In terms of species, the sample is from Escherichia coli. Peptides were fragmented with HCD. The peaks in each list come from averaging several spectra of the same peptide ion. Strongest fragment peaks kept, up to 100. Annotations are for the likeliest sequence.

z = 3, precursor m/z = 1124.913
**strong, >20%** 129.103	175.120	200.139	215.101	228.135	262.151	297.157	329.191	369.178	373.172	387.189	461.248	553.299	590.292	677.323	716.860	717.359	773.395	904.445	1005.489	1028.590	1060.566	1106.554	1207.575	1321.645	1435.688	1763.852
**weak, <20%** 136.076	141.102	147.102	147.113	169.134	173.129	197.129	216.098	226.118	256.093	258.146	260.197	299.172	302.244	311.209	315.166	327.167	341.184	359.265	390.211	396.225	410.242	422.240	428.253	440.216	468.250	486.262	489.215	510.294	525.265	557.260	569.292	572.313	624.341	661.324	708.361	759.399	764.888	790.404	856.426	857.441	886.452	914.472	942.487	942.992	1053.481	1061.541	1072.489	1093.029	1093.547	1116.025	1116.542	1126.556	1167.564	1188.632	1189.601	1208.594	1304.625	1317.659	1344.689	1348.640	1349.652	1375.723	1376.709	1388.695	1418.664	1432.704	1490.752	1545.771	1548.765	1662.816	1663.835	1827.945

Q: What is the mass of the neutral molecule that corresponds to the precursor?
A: M = (m/z − 1.00728) × 3 = 3371.717 Da.

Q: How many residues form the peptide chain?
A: The peptide has 31 residues.

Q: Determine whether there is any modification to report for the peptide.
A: Yes, the peptide has carbamidomethylation on C22.

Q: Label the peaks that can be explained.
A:
  129.103 y1-H2O
  147.113 y1
  200.139 a2
  226.118 int. PAG
  228.135 b2
  258.146 int. SLG
  260.197 y2
  297.157 b3-H2O
  315.166 b3
  327.167 int. PTQ
  359.265 y3
  410.242 b4-H2O
  428.253 b4
  468.250 b5-NH3
  557.260 int. PTQTE
  716.860 b13++
  717.359 b13++ isotope
  764.888 b14-NH3++
  773.395 b14++
  856.426 b8
  857.441 b16++
  914.472 y17++
  942.487 b18++
  942.992 b18++ isotope
  1028.590 y9
  1093.029 b21++
  1093.547 b21++ isotope
  1167.564 b11
  1188.632 y10
  1304.625 b12
  1317.659 y11
  1388.695 y12
  1432.704 b13
  1435.688 y26-H2O++
  1545.771 b14
  1548.765 b29-NH3++
  1827.945 y17

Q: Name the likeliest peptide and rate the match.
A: NLSLGFSHPVDHQLPAGITAEC(+57.02)PTQTEIVLK
Estimated confidence: very strong, 99%

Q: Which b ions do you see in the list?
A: b2, b3, b4, b8, b11, b12, b13, b14, b16, b18 and b21.